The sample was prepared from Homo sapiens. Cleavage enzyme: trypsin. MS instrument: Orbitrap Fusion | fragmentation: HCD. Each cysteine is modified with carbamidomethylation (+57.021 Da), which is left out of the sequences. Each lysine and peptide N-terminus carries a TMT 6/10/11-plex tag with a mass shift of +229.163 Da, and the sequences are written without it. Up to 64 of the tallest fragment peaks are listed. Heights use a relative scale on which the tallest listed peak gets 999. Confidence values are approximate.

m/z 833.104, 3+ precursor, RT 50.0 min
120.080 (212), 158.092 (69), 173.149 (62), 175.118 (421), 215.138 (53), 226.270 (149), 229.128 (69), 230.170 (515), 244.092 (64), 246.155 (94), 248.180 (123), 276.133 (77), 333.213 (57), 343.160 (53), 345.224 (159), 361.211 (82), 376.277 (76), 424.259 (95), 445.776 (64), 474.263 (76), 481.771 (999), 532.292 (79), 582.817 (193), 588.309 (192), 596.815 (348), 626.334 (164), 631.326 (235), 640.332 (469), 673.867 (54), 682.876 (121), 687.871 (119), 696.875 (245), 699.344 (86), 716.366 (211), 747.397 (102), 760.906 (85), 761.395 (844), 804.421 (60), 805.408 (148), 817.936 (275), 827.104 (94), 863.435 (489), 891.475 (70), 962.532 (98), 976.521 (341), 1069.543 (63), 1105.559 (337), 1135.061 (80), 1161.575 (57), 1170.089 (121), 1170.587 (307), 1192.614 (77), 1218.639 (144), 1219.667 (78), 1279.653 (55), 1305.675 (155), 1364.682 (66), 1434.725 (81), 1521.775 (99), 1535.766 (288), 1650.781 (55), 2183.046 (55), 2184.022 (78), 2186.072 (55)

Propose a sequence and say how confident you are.
1) MKEDTESLEIFQNEVAR (99%)

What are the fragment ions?
481.771: b4 2+ | 761.395: b9 2+ | 230.170: intact tag | 863.435: y7 | 640.332: b7 2+ | 175.118: y1 | 596.815: b6 2+ | 976.521: y8 | 1105.559: y9 | 1535.766: y13 | 817.936: b10 2+ | 696.875: b8 2+ | 631.326: b7-H2O 2+ | 120.080: imm F | 716.366: y6 | 588.309: y5 | 345.224: y3 | 1305.675: y11 | 1218.639: y10 | 687.871: b8-H2O 2+ | 1521.775: b9 | 962.532: b4 | 424.259: b3 2+ | 246.155: y2 | 827.104: p-H2O 3+ | 699.344: y6-NH3 | 361.211: b1 | 1434.725: y12 | 532.292: b5 2+ | 1192.614: b6 | 276.133: internal FQ | 474.263: y4 | 891.475: b11 2+ | 158.092: y1-NH3 | 229.128: y2-NH3 | 244.092: internal NE | 333.213: a1 | 1279.653: b7 | 1650.781: y14 | 343.160: internal NEV